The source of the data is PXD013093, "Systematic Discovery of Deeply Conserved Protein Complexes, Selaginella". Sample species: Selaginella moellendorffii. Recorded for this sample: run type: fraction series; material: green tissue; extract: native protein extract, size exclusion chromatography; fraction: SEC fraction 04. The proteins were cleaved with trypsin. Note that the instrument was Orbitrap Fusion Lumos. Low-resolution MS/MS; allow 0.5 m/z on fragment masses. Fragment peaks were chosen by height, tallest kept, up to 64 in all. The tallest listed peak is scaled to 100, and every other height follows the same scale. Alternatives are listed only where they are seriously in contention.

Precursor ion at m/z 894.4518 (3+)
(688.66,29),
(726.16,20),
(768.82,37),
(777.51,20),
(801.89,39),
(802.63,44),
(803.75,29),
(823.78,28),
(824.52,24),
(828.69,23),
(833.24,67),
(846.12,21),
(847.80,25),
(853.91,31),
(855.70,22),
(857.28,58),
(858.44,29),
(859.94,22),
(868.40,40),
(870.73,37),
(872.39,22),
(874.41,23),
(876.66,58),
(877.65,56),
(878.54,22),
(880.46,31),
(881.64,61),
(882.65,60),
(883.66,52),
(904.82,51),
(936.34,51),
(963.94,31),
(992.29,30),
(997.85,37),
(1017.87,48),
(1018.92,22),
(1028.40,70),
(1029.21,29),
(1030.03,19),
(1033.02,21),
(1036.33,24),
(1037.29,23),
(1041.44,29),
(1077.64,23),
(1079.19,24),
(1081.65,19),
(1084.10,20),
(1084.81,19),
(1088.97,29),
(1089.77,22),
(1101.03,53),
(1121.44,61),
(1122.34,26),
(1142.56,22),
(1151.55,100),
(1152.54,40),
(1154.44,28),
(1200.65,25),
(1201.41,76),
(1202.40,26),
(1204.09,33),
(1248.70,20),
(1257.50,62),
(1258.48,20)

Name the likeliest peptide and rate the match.
PAIVTEAESAGHNGDSQLTDSIIVTR
P(correct): 99%

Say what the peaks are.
[(1151.55, "y22^2+"), (833.24, "b17^2+"), (1257.50, "y24^2+"), (857.28, "y16^2+"), (936.34, "y18^2+"), (768.82, "b16^2+"), (997.85, "b20^2+"), (1204.09, "b24^2+"), (1154.44, "b23^2+"), (1200.65, "y23^2+"), (1036.33, "y20^2+"), (828.69, "y15^2+")]

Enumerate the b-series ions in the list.
b16, b17, b20, b23 and b24.

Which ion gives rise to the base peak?
The annotation at m/z 1151.55 is y22^2+, which stands for the last 22 residues (TEAESAGHNGDSQLTDSIIVTR), charge 2+.

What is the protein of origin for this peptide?
J domain-containing protein (SELMODRAFT_165973, D8QY49), residues 802 to 827; the same sequence is also encoded elsewhere (other genes: 1).

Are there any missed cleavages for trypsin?
No site was missed.